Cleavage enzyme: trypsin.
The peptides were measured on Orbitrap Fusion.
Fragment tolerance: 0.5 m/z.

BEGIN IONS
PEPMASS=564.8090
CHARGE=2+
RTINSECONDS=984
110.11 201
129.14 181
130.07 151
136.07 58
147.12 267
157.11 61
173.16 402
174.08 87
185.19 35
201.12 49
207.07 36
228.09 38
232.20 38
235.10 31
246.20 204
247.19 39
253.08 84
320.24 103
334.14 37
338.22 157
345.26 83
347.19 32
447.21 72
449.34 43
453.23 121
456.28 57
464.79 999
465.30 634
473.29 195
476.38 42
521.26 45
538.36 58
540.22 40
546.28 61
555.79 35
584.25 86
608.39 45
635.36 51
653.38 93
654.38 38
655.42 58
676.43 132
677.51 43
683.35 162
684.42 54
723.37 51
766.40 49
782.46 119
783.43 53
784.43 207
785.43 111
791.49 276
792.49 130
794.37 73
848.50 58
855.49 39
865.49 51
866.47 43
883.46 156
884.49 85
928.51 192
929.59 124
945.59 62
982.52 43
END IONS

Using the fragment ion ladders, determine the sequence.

For the precursor at m/z 564.8090 in charge state 2+, the neutral mass is 1127.603 Da.

The y ladder begins at 19.018 (water plus a proton) and is read from the C-terminus:
y1 147.12: +128.10 = K/Q
y2 246.20: +99.08 = V
y3 345.26: +99.06 = V
y4 476.38: +131.12 = M
y6 676.43: +200.05 = a gap (could be A + E, or L/I + S, or T + V, in either order)
y7 791.49: +115.06 = D
y8 928.51: +137.02 = H
Step from the final y ion to the whole peptide (MH+): 200.10 = a gap (could be A + E, or L/I + S, or T + V, in either order)

b series, reading in from the N-terminus, initial value a proton (1.007):
b2 201.12: +200.11 = a gap (could be A + E, or L/I + S, or T + V, in either order)
b3 338.22: +137.10 = H
b4 453.23: +115.01 = D
b5 540.22: +86.99 = S
b6 653.38: +113.16 = L/I
b7 784.43: +131.05 = M
b8 883.46: +99.03 = V
b9 982.52: +99.06 = V
Remainder from the last b ion to MH+ minus water: 128.08 = K/Q

Reading, N- to C-terminus: <gap 200.11>HDSLMVV(K/Q) (unresolved stretches are given as masses). L stands for leucine or isoleucine, which have the same mass.

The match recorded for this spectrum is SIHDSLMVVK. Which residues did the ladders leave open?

The gap of 200.11 is SI, calculated 200.116.
Total: 1127.601 Da calculated, 1127.603 Da from the precursor.

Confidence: high
Ion assignments: immonium H 110.11, y1-H2O 129.14, y1 147.12, a2 173.16, b2 201.12, y2 246.20, b3-H2O 320.24, b3 338.22, y3 345.26, b4 453.23, y8++ 464.79, y4 476.38, b5 540.22, precursor-H2O++ 555.79, b6-H2O 635.36, b6 653.38, b6 13C 654.38, y6 676.43, y6 13C 677.51, b7-H2O 766.40, b7 784.43, b7 13C 785.43, y7 791.49, y7 13C 792.49, a8 855.49, b8-H2O 865.49, b8 883.46, b8 13C 884.49, y8 928.51, y8 13C 929.59, b9 982.52